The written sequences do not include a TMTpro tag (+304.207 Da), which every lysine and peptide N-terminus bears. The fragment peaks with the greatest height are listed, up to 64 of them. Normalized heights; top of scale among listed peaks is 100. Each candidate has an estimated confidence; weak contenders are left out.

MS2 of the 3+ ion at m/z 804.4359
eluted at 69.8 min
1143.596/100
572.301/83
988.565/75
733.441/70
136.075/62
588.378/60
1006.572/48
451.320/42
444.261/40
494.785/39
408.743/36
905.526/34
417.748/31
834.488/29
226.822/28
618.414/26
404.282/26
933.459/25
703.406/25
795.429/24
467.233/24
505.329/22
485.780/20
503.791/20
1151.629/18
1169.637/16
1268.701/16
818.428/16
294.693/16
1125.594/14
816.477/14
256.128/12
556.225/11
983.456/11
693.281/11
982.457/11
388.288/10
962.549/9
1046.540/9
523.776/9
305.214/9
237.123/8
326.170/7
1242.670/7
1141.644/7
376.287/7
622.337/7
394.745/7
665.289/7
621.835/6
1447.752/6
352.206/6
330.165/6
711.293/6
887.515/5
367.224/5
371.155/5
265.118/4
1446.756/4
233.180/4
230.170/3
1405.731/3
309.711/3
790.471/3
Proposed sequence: VTLDTATYVPIDDDHK (99%)
Molecular formula: C95[13C]14H173N21[15N]4O35 | Monoisotopic mass: 2410.2877 Da | Matched intensity: 74% | Backbone bonds with an ion: 15 of 15 | Measured neutral mass: 2410.286 Da
What each peak is: {"Imm-Y": 136.075, "int(TY-CO)": 237.123, "int(TY)": 265.118, "y2++": 294.693, "cleaved tag": 305.214, "int(PID)": 326.170, "int(TLD)": 330.165, "y3++": 352.206, "a1": 376.287, "b1": 404.282, "y1": 451.320, "y5++": 467.233, "b2": 505.329, "y6++": 523.776, "int(PIDDD)": 556.225, "y7++": 572.301, "y2": 588.378, "b3": 618.414, "y8++": 621.835, "y8++ iso1": 622.337, "int(PIDDDH)": 693.281, "y3": 703.406, "b4": 733.441, "b5-H2O": 816.477, "y4": 818.428, "b5": 834.488, "b6-H2O": 887.515, "b6": 905.526, "y5": 933.459, "b7-H2O": 988.565, "b7": 1006.572, "y6": 1046.540, "y7-H2O": 1125.594, "a8": 1141.644, "y7": 1143.596, "b8-H2O": 1151.629, "b8": 1169.637, "y8": 1242.670, "b9": 1268.701, "y9": 1405.731}

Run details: Cleavage enzyme: trypsin. Which instrument? Orbitrap Fusion Lumos.